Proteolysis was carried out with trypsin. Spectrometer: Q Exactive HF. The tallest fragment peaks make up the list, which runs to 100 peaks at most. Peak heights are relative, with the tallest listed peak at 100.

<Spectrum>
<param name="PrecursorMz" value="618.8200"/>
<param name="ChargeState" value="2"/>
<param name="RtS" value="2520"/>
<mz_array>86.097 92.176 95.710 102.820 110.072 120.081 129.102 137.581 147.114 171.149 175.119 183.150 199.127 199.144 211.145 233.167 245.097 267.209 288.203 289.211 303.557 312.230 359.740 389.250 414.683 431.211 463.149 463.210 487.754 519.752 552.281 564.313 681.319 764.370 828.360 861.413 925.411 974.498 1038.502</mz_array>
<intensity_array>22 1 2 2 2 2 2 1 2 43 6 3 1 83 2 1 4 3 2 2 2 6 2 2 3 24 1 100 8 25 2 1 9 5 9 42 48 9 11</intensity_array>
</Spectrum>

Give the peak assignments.
y1 +R 175.119
y2 +I 288.203
y3 +T 389.250
y4 +M[+31.9898] 552.281
y5 +E 681.319
y6 +M[+15.9949] 828.360
y6^2+ 414.683
y7 +P 925.411
y7^2+ 463.210
y8 +L 1038.502
y8^2+ 519.752
b2 +VV 199.144
b3 +L 312.230
y7-64 861.413
y7-64^2+ 431.211
y8-64 974.498
y8-64^2+ 487.754
a2 171.149
internal LP-28 183.150
internal LP 211.145
internal PM[+15.9949] 245.097
Imm-L/I 86.097

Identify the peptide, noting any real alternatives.
VVLPM[+15.9949]EM[+31.9898]TIR (prob. 90%)